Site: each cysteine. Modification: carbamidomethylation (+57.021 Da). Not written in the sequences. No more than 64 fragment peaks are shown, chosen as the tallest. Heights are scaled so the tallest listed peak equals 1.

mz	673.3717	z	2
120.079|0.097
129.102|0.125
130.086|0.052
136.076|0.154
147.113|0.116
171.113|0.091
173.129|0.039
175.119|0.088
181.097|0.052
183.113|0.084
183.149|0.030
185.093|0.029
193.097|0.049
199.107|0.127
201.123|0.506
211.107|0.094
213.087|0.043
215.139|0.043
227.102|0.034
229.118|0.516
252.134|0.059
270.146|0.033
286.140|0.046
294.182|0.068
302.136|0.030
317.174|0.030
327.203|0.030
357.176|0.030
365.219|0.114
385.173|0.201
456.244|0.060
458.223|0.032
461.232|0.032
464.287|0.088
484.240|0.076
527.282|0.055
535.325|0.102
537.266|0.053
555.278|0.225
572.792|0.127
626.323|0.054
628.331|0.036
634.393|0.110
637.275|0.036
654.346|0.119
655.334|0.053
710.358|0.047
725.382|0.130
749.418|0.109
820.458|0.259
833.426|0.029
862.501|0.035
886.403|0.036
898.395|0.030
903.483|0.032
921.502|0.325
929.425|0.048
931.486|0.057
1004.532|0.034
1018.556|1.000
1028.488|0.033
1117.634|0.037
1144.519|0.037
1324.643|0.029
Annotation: {"y1 +K": 147.113, "y2 +F": 294.182, "y3 +A": 365.219, "y4 +V": 464.287, "y5 +A": 535.325, "y6 +V": 634.393, "y7 +D": 749.418, "y8 +A": 820.458, "y9 +T": 921.502, "y10 +P": 1018.556, "y11 +V": 1117.634, "b2 +EV": 229.118, "y1-H2O": 129.102, "y1-NH3": 130.086, "b2-H2O": 211.107, "a2": 201.123, "VA internal": 171.113, "PT-H2O internal": 181.097, "PT internal": 199.107, "PTA-H2O internal": 252.134, "PTA internal": 270.146, "ADV internal": 286.140, "ADVA internal": 357.176, "PTAD internal": 385.173, "PTADV internal": 484.240, "PTADVA internal": 555.278, "imm(F)": 120.079}
Ranking:
1. EVVPTADVAVAFK [0.99]
Mods: none; Formula: C62H100N14O19; Theoretical neutral mass: 1344.7289 Da; Error: -0.1 ppm; Share of listed intensity explained: 71%; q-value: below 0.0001; Measured neutral mass: 1344.729 Da; Residues the ladder does not order: E1-V2

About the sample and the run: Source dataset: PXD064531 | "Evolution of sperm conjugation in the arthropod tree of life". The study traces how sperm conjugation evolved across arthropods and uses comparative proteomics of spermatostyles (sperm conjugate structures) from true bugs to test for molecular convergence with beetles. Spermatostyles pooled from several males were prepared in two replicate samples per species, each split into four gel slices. Experimental condition: organism: Cuerna striata; material: spermatostyles (pooled from several males); extract: SDS-PAGE gel slice, in-gel tryptic digest; fraction: gel slice 2. The proteins had been digested by trypsin. Acquisition instrument: Orbitrap Fusion Lumos.